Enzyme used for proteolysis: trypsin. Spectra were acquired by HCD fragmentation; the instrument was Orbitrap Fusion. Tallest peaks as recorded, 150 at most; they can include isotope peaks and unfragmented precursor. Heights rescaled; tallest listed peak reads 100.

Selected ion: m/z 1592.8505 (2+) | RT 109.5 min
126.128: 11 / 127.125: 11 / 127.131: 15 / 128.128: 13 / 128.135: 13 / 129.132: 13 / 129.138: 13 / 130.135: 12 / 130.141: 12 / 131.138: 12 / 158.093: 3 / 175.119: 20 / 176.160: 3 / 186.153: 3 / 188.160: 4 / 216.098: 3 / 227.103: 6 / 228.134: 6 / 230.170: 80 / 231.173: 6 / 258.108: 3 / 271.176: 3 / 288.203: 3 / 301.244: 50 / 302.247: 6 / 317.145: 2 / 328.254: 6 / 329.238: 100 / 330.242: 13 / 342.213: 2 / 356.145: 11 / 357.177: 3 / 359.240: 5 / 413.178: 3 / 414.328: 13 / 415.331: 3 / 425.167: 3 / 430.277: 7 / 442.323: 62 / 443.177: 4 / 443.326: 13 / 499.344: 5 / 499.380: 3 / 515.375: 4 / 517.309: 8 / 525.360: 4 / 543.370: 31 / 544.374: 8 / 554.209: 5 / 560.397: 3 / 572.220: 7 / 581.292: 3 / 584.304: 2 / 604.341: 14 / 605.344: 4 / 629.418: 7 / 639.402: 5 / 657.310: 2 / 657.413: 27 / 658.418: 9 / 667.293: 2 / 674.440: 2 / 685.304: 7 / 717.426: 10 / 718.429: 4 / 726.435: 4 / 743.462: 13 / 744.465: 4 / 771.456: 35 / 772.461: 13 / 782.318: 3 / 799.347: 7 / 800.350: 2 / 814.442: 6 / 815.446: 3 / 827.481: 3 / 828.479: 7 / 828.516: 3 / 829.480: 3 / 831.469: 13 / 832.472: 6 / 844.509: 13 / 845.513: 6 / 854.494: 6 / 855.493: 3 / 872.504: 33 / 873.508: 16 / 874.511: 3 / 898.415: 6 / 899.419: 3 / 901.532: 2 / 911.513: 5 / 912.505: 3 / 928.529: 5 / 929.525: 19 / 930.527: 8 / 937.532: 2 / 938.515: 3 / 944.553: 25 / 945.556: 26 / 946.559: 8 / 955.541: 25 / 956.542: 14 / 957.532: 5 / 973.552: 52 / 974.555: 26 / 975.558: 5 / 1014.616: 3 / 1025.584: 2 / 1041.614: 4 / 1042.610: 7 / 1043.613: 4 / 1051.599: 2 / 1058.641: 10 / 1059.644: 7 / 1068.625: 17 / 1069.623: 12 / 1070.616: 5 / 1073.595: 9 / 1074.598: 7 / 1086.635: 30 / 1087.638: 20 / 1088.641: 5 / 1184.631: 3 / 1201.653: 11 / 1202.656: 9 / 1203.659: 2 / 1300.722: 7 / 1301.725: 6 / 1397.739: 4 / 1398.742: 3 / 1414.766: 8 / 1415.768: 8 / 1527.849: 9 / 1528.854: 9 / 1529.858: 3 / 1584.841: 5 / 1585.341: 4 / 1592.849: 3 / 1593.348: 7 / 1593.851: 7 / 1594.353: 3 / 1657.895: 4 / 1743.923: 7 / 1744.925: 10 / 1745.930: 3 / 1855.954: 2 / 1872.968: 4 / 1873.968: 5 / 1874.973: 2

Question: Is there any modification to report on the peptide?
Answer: Yes. Reportable: a TMT 6/10/11-plex tag on the N-terminus.

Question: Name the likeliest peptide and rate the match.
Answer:
1) [+229.1629]-VITNNTTLPEESELNVQELNLSSAALR [99%]

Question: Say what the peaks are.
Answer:
126.128,reporter
127.125,reporter
127.131,reporter
128.128,reporter
128.135,reporter
129.132,reporter
129.138,reporter
130.135,reporter
130.141,reporter
131.138,reporter
158.093,y1-NH3
175.119,y1
216.098,internal TN
227.103,internal PE
228.134,internal LN
230.170,cleaved tag
231.173,cleaved tag iso1
258.108,internal QE
271.176,y2-NH3
288.203,y2
301.244,a1
302.247,a1 iso1
317.145,internal NTT
329.238,b1
330.242,b1 iso1
342.213,y3-NH3
356.145,internal PEE
357.177,internal ELN
359.240,y3
414.328,a2
415.331,a2 iso1
430.277,y4
442.323,b2
443.177,internal PEES
443.326,b2 iso1
515.375,a3
517.309,y5
525.360,b3-H2O
543.370,b3
544.374,b3 iso1
572.220,internal PEESE
604.341,y6
605.344,y6 iso1
629.418,a4
639.402,b4-H2O
657.413,b4
658.418,b4 iso1
685.304,internal PEESEL
717.426,y7
718.429,y7 iso1
743.462,a5
744.465,a5 iso1
771.456,b5
772.461,b5 iso1
814.442,y8-NH3
815.446,y8-NH3 iso1
831.469,y8
832.472,y8 iso1
844.509,a6
845.513,a6 iso1
854.494,b6-H2O
855.493,b6-H2O iso1
872.504,b6
873.508,b6 iso1
874.511,b6 iso2
944.553,y9
945.556,a7
946.559,a7 iso1
955.541,b7-H2O
956.542,b7-H2O iso1
973.552,b7
974.555,b7 iso1
975.558,b7 iso2
1058.641,a8
1059.644,a8 iso1
1068.625,b8-H2O
1069.623,b8-H2O iso1
1073.595,y10
1074.598,y10 iso1
1086.635,b8
1087.638,b8 iso1
1088.641,b8 iso2
1184.631,y11-NH3
1201.653,y11
1202.656,y11 iso1
1203.659,y11 iso2
1300.722,y12
1301.725,y12 iso1
1397.739,y13-NH3
1398.742,y13-NH3 iso1
1414.766,y13
1415.768,y13 iso1
1527.849,y14
1528.854,y14 iso1
1529.858,y14 iso2
1592.849,precursor++
1593.348,precursor++ iso1
1593.851,precursor++ iso2
1594.353,precursor++ iso3
1743.923,y16
1744.925,y16 iso1
1745.930,y16 iso2
1855.954,y17-NH3
1872.968,y17
1873.968,y17 iso1
1874.973,y17 iso2